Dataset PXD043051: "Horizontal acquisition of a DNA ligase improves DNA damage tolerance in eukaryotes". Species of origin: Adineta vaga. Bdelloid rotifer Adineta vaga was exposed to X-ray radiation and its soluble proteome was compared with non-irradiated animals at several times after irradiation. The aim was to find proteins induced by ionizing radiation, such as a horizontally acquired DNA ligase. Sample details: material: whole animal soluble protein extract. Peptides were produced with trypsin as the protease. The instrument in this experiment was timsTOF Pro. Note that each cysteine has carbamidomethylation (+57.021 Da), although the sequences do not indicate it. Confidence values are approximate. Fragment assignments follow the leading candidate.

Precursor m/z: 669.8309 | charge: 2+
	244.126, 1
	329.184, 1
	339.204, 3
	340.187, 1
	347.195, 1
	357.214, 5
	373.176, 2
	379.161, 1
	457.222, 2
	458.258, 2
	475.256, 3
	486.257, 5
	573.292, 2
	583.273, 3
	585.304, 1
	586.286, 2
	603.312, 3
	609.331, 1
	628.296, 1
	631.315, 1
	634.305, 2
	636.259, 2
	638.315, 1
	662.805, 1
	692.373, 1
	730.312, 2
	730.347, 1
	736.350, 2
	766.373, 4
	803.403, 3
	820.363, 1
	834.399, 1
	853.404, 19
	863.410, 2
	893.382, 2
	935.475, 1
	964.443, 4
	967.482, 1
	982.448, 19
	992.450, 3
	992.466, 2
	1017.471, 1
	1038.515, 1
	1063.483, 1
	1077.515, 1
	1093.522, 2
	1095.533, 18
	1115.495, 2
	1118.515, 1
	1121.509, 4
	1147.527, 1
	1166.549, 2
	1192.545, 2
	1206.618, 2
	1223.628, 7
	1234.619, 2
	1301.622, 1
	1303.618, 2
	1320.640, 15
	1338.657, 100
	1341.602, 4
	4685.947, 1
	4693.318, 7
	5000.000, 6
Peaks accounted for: 347.195 (y(3)), 475.256 (y(4)), 603.312 (y(5)), 766.373 (y(6)), 853.404 (y(7)), 982.448 (y(8)), 1095.533 (y(9)), 1223.628 (y(10)), 244.126 (b(2)), 357.214 (b(3)), 486.257 (b(4)), 573.292 (b(5)), 736.350 (b(6)), 992.466 (b(8)), 1121.509 (b(9)), 1192.545 (b(10)), 329.184 (y(3)-H2O), 585.304 (y(5)-H2O), 586.286 (y(5)-NH3), 964.443 (y(8)-H2O), 1077.515 (y(9)-H2O), 1206.618 (y(10)-NH3), 339.204 (b(3)-H2O), 340.187 (b(3)-NH3), 458.258 (a(4)), 1093.522 (a(9)), 1338.657 (precursor), 379.161 (SYQ internal)
Top hit: DKLESYQQEAK
How sure: 99%
Formula: C57H91N15O22 | Monoisotopic mass: 1337.6463 Da | Matched intensity: 72% | Backbone bonds with an ion: 10 of 10 | Observed mass: 1337.647 Da